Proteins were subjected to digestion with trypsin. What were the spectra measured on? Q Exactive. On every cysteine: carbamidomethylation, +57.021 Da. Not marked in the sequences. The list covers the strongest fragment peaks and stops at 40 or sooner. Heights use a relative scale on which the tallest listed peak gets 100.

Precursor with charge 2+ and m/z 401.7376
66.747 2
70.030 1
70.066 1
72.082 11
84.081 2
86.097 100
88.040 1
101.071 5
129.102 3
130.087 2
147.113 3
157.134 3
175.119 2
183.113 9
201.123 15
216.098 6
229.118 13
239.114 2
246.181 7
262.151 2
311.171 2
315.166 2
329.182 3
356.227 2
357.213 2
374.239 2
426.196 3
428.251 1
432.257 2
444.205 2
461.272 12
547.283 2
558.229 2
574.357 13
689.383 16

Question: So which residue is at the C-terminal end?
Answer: Lysine, i.e. K.

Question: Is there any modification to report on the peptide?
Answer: No, none.

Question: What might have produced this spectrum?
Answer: LDISQVK 99%

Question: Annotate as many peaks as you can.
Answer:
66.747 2 ?
70.030 1 ?
70.066 1 ?
72.082 11 V immonium
84.081 2 K-NH3 immonium
86.097 100 L/I immonium
88.040 1 D immonium
101.071 5 Q immonium
129.102 3 y1-H2O
130.087 2 y1-NH3
147.113 3 y1
157.134 3 ?
175.119 2 ?
183.113 9 ?
201.123 15 a2
216.098 6 internal SQ
229.118 13 b2
239.114 2 ?
246.181 7 y2
262.151 2 ?
311.171 2 internal ISQ-H2O
315.166 2 internal SQV
329.182 3 internal ISQ
356.227 2 y3-H2O
357.213 2 y3-NH3
374.239 2 y3
426.196 3 ?
428.251 1 internal ISQV
432.257 2 ?
444.205 2 ?
461.272 12 y4
547.283 2 ?
558.229 2 ?
574.357 13 y5
689.383 16 y6